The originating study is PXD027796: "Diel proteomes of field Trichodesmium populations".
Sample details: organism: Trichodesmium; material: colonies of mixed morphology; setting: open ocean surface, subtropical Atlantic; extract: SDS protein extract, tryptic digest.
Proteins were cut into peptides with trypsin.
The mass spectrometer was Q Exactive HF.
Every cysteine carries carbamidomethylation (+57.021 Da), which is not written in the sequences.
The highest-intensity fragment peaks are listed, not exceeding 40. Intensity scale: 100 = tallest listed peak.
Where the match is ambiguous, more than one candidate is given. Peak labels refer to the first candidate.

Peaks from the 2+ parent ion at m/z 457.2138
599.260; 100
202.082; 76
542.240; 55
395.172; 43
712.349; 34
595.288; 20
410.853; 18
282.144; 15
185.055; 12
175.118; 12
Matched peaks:
| m/z | ion |
|---|---|
| 175.118 | y1 +R |
| 395.172 | y3 +GM(diox) |
| 542.240 | y4 +F |
| 599.260 | y5 +G |
| 712.349 | y6 +L |
| 202.082 | b2 +SN |
| 185.055 | b2-NH3 |
Shortlist:
1) SNLGFGM(diox)R (45%)
2) SNIGFGM(diox)R (45%)
The I/L forms fit the peaks equally well.
Neutral mass: 912.413 Da